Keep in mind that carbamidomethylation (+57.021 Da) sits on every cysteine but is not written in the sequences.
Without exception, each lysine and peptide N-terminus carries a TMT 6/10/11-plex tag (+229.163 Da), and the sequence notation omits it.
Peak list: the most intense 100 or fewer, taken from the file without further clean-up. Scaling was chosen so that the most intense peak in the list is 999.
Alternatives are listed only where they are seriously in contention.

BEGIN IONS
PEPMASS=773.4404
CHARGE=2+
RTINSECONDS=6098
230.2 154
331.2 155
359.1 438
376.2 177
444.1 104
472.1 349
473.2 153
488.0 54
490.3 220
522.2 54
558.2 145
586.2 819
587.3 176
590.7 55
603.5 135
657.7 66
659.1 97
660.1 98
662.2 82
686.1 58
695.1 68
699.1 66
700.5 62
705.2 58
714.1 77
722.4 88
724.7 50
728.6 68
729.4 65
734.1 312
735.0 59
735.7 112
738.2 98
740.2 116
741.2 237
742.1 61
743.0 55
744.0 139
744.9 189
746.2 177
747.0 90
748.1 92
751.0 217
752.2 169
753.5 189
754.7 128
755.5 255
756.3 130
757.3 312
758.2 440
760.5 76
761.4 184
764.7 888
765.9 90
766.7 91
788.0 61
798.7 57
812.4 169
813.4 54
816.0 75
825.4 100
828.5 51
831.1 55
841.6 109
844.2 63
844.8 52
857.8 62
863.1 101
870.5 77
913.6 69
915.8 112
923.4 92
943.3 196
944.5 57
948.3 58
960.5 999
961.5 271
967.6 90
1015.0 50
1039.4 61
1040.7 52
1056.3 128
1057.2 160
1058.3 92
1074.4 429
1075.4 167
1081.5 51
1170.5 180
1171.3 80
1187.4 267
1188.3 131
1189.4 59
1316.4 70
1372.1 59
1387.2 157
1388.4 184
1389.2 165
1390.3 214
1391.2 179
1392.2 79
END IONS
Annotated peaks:
376.2 y1 +K
490.3 y2 +N
603.5 y3 +L
734.1 y4 +M
863.1 y5 +E
960.5 y6 +P
1074.4 y7 +N
1187.4 y8 +I
359.1 b1 +E
472.1 b2 +I
586.2 b3 +N
812.4 b5 +PE
943.3 b6 +M
1056.3 b7 +L
1170.5 b8 +N
1039.4 b7-NH3
331.2 a1
444.1 a2
558.2 a3
764.7 precursor-H2O 2+
587.3 b3 iso1
735.0 y4 iso1
813.4 b5 iso1
961.5 y6 iso1
1075.4 y7 iso1
1171.3 b8 iso1
1188.3 y8 iso1
Likeliest peptide: EINPEMLNK, 0.99
Mods: only the fixed ones; Chemical formula: C62[13C]8H118N14[15N]2O20S; Precursor mass error: +1.6 ppm; Share of listed intensity explained: 48%; Backbone bonds with an ion: 8 of 8; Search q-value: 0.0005; Residues whose order the peaks leave open: none

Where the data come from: The study covers Homo sapiens and Mus musculus. The study asks how loss or mutation of the proteasome shuttle UBQLN2, linked to familial ALS/FTD, changes the proteome of mouse neural tissue. This dataset is one TMT10-plex of hippocampus from Ubqln2 knockout and wild-type littermate male mice. It was split into 12 high-pH reversed-phase fractions, each analysed by SPS-MS3. The sample: material: hippocampus; tmt channels: Ubqln2 knockout and wild type littermates mixed; method: TMT10-plex SPS-MS3, Orbitrap Fusion; fraction: 6. Digestion enzyme: trypsin. The experiment used CID for fragmentation. The fragment scans are low resolution (about ±0.5 m/z).